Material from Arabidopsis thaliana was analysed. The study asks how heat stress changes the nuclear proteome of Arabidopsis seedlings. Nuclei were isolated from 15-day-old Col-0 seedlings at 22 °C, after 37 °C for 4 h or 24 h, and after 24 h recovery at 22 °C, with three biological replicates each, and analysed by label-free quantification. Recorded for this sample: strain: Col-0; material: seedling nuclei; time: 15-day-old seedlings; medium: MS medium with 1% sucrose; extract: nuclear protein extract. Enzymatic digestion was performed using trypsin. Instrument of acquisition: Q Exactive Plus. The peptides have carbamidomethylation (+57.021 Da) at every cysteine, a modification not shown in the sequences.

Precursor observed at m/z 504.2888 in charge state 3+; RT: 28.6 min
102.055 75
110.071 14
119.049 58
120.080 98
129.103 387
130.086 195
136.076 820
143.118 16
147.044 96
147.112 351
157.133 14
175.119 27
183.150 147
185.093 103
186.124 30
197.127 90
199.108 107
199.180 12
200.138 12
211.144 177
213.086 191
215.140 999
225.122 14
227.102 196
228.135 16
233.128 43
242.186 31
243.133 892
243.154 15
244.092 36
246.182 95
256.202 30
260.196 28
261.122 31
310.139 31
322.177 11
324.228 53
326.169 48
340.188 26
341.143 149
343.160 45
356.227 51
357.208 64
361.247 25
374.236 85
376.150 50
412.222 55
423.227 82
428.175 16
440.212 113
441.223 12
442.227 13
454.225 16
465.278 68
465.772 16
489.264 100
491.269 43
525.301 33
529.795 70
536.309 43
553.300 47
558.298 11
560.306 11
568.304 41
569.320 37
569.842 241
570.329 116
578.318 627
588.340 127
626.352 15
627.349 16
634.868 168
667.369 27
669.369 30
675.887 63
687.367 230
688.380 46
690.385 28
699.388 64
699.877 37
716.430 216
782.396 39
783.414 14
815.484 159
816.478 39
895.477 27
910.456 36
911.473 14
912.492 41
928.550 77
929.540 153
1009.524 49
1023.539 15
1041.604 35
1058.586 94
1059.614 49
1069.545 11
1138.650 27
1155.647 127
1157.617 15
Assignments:
147.112: y1+
246.182: y2+
374.236: y3+
489.264: y4+
588.340: y5+
716.430: y6+
815.484: y7+
929.540: y8+
465.278: y8++
1058.586: y9+
529.795: y9++
1155.647: y10+
578.318: y10++
634.868: y11++
699.388: y12++
243.133: b2+
569.320: b10++
129.103: y1-H2O+
130.086: y1-NH3+
356.227: y3-H2O+
357.208: y3-NH3+
570.329: y5-H2O+
626.352: y11-NH3++
690.385: y12-H2O++
225.122: b2-H2O+
560.306: b10-H2O++
215.140: a2+
183.150: internal-LP-CO
199.108: internal-PE-CO
200.138: internal-QV-CO
211.144: internal-LP
227.102: internal-PE
228.135: internal-QV
244.092: internal-EN
322.177: internal-ELP-H2O
340.188: internal-ELP
341.143: internal-PEN
343.160: internal-ENV
440.212: internal-PENV
442.227: internal-VDQV
102.055: imm E
Suggested sequence: IELPENVKVDQVK (confidence 99%)
Modifications: none
Molecular formula: C67H115N17O22
Bonds covered: 12 of 12
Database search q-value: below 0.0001
Precursor neutral mass: 1509.845 Da
Order not fixed by the main ion series: none